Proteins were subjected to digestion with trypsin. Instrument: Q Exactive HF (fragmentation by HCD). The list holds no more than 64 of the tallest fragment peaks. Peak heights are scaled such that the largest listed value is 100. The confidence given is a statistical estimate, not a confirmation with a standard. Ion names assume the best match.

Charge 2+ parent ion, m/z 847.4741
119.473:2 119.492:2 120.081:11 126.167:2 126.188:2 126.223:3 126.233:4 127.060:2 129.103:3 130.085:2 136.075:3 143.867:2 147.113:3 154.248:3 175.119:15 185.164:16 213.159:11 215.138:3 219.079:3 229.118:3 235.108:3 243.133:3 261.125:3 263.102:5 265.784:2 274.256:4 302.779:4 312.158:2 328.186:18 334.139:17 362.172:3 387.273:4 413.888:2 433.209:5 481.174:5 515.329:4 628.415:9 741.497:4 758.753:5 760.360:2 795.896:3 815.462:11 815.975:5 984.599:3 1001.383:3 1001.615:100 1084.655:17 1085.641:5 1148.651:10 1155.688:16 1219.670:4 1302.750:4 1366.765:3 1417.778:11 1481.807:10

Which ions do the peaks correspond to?
y1 at 175.119, y3 at 387.273, y4 at 515.329, y5 at 628.415, y6 at 741.497, y8 at 1001.615, y9 at 1148.651, y10 at 1219.670, y11 at 1366.765, y12 at 1481.807, b2 at 213.159, b3 at 328.186, y8-NH3 at 984.599, y9-CH4SO at 1084.655, y10-CH4SO at 1155.688, y11-CH4SO at 1302.750, y12-CH4SO at 1417.778, a2 at 185.164, int AM(ox) at 219.079, int DF-CO at 235.108, int PY at 261.125, int DF at 263.102, int DFA at 334.139, int VDF at 362.172, int VDFA at 433.209, int DFAM(ox) at 481.174, Imm-F at 120.081, Imm-Y at 136.075

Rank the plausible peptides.
IVDFAM(ox)PYLIQVLR
Conf.: 0.99

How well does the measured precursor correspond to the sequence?
Compared with the calculated m/z (847.4709), the error amounts to +3.7 ppm.

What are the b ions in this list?
b2 and b3.